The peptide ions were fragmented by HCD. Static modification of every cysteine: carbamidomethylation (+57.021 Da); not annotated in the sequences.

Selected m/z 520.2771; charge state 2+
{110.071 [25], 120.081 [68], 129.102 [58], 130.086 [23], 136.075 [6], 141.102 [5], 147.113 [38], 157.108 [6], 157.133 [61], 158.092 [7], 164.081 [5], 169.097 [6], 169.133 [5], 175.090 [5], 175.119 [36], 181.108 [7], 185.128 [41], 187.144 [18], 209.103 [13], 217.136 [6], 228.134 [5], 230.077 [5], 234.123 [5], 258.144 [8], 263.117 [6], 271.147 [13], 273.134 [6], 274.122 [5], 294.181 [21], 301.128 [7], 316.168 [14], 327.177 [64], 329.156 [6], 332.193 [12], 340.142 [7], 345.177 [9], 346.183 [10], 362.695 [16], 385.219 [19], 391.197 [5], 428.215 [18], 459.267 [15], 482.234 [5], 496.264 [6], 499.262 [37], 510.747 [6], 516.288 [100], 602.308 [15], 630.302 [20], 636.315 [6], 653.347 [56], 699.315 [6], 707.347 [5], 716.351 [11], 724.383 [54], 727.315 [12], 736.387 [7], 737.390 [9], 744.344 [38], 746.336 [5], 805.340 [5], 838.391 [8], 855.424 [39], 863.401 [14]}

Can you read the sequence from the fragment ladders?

Precursor neutral mass is 1038.540 Da (m/z 520.2771, charge state 2+).

y ladder as read from the C-terminus, with water plus a proton (19.018) as the base:
y1 175.119: +156.101 = R
y3 346.183: +171.064 = perhaps G + N (order unknown)
y4 459.267: +113.084 = L/I
y5 516.288: +57.021 = G
y6 653.347: +137.059 = H
y7 724.383: +71.036 = A
y8 855.424: +131.041 = M
Intact peptide (MH+) less the final y ion: 184.12 = perhaps A + L/I (order unknown)

Take a proton (1.007) as the start and read the b series from the N-terminus:
b2 185.128: +184.121 = perhaps A + L/I (order unknown)
b3 316.168: +131.040 = M

Combined: {184.121}MAHGL{171.064}R. These steps give only the mass of each gap. Any L could be I.

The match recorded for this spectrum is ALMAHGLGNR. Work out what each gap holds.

184.121: AL, 184.121 by calculation
171.064: GN, 171.064 by calculation
The peptide's calculated mass is 1038.539 Da.

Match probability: 0.99
Peak identities:
ion	m/z
immonium H	110.071
y1-H2O	157.108
a2	157.133
y1-NH3	158.092
y1	175.119
int. AH-CO	181.108
b2	185.128
int. AH	209.103
int. GLG	228.134
b3	316.168
y6 2+	327.177
y3-NH3	329.156
int. MAH	340.142
y3	346.183
y7 2+	362.695
y8 2+	428.215
y4	459.267
y5-NH3	499.262
y5	516.288
y6-NH3	636.315
y6	653.347
y7	724.383
y8-NH3	838.391
y8	855.424